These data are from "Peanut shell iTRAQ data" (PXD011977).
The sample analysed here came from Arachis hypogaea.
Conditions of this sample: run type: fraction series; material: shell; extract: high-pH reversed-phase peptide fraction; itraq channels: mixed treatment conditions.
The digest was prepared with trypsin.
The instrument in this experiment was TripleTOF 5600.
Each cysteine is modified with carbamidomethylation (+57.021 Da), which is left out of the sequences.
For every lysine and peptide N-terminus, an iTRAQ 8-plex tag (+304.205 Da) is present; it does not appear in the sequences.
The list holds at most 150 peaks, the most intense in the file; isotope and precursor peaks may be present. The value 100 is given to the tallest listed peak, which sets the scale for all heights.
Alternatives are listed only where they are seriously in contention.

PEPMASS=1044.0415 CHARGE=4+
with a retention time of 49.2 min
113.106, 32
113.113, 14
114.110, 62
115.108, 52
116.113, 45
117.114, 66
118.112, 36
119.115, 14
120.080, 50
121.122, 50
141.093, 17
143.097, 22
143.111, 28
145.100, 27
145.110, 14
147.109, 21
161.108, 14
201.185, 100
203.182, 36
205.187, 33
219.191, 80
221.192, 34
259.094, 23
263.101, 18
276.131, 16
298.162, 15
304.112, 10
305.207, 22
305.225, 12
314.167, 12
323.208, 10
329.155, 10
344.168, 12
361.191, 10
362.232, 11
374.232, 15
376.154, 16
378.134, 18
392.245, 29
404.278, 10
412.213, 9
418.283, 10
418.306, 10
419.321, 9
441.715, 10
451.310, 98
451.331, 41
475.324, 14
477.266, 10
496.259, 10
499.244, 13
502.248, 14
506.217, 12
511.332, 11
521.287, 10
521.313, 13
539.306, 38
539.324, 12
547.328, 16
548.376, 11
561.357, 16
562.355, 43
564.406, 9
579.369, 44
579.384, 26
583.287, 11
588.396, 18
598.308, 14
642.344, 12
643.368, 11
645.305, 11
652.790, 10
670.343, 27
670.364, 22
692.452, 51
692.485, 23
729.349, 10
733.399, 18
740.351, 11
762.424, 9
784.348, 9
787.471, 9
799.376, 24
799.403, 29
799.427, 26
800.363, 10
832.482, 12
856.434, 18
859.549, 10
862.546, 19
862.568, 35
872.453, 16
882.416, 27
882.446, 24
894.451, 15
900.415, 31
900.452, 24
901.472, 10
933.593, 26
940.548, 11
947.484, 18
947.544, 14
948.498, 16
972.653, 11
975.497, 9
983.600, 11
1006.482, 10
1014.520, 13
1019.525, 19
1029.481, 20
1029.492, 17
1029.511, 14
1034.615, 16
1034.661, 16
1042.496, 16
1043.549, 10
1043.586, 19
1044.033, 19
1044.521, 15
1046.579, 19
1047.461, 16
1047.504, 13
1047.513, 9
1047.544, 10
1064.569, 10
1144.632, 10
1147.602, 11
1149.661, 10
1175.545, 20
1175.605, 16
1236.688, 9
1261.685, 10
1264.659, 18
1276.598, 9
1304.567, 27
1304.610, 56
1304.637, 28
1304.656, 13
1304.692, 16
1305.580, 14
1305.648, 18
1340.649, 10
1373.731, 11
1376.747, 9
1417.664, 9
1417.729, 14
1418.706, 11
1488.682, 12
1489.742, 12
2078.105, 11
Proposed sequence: SFMETFQEIAESQSKAENAEASDTAGLLQK
Reliability: 90%
Modified residues: only the fixed ones; Elemental formula: C159[13C]21H290N45[15N]3O62S; Calculated mass: 4172.1351 Da; Share of listed intensity explained: 33%; Bonds covered: 15 of 29; Protein: RanBD1 domain-containing protein (Ahy_B05g073779, A0A444YWY8); Location: 100-129; Measured neutral mass: 4172.137 Da; Order taken from the database: Q7-E8, I9-A21, G26-L27
Annotation: 451.310 = y1+, 579.384 = y2+, 692.452 = y3+, 862.568 = y5+, 933.593 = y6+, 1034.661 = y7+, 1149.661 = y8+, 1236.688 = y9+, 392.245 = b1+, 539.306 = b2+, 670.364 = b3+, 799.403 = b4+, 900.452 = b5+, 1047.504 = b6+, 1304.610 = b8+, 562.355 = y2-NH3+, 521.313 = b2-H2O+, 882.446 = b5-H2O+, 1029.511 = b6-H2O+, 872.453 = a5+, 1019.525 = a6+, 304.112 = int. SDT, 113.106 = reporter, 113.113 = reporter, 114.110 = reporter, 115.108 = reporter, 116.113 = reporter, 117.114 = reporter, 118.112 = reporter, 119.115 = reporter, 121.122 = reporter